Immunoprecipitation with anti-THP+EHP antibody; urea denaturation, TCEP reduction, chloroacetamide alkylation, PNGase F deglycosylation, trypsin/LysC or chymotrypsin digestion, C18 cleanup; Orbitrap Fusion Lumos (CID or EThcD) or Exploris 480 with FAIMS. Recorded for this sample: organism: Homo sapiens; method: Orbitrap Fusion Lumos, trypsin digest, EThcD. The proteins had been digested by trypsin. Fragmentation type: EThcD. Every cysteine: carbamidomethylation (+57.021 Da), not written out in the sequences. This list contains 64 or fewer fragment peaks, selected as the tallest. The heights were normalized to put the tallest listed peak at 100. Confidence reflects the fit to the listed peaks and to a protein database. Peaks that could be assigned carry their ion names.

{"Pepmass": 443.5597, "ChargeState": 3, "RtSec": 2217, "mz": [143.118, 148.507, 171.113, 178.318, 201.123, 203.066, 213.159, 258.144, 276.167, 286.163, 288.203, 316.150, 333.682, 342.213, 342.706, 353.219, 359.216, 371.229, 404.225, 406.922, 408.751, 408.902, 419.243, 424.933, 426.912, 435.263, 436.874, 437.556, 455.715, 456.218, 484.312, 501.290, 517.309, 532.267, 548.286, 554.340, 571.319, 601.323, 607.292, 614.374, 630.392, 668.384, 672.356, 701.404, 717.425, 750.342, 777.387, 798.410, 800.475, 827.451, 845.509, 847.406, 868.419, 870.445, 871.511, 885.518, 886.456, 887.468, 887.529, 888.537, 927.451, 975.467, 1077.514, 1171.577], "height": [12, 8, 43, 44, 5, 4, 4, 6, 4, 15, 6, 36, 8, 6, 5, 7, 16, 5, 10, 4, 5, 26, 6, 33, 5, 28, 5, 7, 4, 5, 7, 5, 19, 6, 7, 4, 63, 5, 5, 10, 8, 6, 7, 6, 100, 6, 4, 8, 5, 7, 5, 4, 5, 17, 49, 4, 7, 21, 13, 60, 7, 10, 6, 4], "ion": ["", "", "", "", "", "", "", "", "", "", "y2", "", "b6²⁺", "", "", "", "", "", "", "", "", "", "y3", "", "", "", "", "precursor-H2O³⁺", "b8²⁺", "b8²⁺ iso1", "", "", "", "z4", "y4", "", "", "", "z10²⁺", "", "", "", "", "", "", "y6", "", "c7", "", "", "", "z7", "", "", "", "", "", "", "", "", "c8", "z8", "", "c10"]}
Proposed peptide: VHTQLSDEMIR
Confidence in the match: probable
Chemical formula: C55H93N17O19S | Calculated monoisotopic mass: 1327.6554 Da | Precursor error: +1.4 ppm | Matched intensity: 11% | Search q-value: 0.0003 | Precursor neutral mass: 1327.657 Da